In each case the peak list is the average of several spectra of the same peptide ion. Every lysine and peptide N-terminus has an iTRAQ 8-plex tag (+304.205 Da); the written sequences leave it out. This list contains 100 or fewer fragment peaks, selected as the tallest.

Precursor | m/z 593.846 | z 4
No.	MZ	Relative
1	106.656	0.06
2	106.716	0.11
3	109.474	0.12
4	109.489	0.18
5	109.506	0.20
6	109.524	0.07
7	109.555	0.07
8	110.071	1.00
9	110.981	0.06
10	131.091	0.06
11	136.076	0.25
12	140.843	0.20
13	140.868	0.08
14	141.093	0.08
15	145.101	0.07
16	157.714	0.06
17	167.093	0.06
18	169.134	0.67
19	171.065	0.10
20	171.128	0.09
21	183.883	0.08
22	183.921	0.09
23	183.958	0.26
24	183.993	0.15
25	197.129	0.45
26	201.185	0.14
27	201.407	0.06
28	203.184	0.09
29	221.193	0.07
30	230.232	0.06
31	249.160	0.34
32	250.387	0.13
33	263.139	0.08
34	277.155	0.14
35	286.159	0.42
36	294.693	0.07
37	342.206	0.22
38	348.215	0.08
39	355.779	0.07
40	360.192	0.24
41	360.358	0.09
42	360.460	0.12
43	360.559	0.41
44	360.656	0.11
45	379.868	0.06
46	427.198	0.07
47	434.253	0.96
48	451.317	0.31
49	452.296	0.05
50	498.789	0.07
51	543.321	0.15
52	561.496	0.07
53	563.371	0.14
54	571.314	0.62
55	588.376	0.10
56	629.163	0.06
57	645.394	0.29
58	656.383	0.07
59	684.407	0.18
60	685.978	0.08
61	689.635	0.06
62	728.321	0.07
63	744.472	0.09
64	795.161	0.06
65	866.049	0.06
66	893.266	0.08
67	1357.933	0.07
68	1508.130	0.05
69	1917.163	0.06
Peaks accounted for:
110.07,Imm-H
434.25,b1
169.13,internal-PV-CO
571.31,b2
197.13,internal-PV
286.16,b2++
451.32,y1
645.39,y3
136.08,Imm-Y
360.19,internal-PVY
342.21,internal-IID
684.41,b3
543.32,a2
277.16,b2-H2O++
588.38,y2
744.47,y4
263.14,internal-VY
294.69,y2++
Candidate: EHLPVYIIDLMVGHK
Probability correct: 99%
Elemental formula: C96[13C]14H178N26[15N]2O27S | Share of listed intensity explained: 55% | Bond coverage: 7 of 14 | Source protein: Small ribosomal subunit protein uS19c (rps19, P56808) | Residues the ladder does not order: P4-M11

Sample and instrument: organism=Arabidopsis thaliana. The fragments were produced by HCD.